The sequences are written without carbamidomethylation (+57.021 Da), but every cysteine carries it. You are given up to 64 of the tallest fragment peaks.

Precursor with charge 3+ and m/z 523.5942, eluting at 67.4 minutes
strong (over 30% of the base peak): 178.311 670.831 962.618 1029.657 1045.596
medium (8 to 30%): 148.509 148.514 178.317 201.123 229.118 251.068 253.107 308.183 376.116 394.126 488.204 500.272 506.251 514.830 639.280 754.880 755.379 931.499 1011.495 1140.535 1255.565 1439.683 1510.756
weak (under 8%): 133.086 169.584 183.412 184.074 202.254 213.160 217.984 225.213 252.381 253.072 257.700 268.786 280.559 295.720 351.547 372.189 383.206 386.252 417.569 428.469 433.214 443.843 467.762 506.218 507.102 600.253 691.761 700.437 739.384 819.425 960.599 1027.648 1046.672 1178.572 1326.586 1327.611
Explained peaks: 819.425 (y(7)); 670.831 (y(11) 2+); 931.499 (z(8)); 229.118 (b(2)); 639.280 (c(5)); 1011.495 (c(8)); 506.251 (c(8) 2+); 1140.535 (c(9)); 1255.565 (c(10)); 1439.683 (c(12)); 1178.572 (z(10)+H); 201.123 (a(2))
Best candidate: DLFDMKPFEDALK, probability 99%
Modifications: none
Chemical formula: C72H109N15O22S
Mass error: +1.0 ppm
Explained intensity: 20%
Protein match: SHC-transforming protein 3 (SHC3, Q92529)
Residues whose order the peaks leave open: D1-L2, F3-M5, P7-F8, A11-L12

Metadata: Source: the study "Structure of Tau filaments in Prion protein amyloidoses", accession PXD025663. Material from Homo sapiens was analysed. Conditions of this sample: material: frontal cortex; clinical group: Alzheimer disease; extract: sarkosyl-insoluble Tau fraction. Protein digestion was performed with trypsin. Instrument: Orbitrap Fusion Lumos, EThcD.